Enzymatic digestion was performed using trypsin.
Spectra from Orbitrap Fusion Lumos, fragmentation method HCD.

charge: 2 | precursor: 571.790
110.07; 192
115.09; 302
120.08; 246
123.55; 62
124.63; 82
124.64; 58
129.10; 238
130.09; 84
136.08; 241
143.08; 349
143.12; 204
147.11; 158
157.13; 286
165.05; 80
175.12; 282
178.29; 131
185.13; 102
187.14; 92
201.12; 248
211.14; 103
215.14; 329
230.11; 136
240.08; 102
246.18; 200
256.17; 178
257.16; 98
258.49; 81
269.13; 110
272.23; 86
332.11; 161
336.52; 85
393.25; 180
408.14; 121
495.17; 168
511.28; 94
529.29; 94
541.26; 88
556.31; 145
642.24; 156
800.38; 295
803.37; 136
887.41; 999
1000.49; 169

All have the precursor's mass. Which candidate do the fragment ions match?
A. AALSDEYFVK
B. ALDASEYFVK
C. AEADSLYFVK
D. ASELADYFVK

Candidate A, AALSDEYFVK.

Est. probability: 99%
Fragment matches:
147.11,y_1
246.18,y_2
393.25,y_3
556.31,y_4
800.38,y_6
887.41,y_7
1000.49,y_8
143.08,b_2
256.17,b_3
129.10,y_1-H2O
130.09,y_1-NH3
115.09,a_2
157.13,AL-CO internal
185.13,AL internal
201.12,LS internal
332.11,SDE internal
408.14,DEY internal
495.17,SDEY internal
120.08,imm(F)
136.08,imm(Y)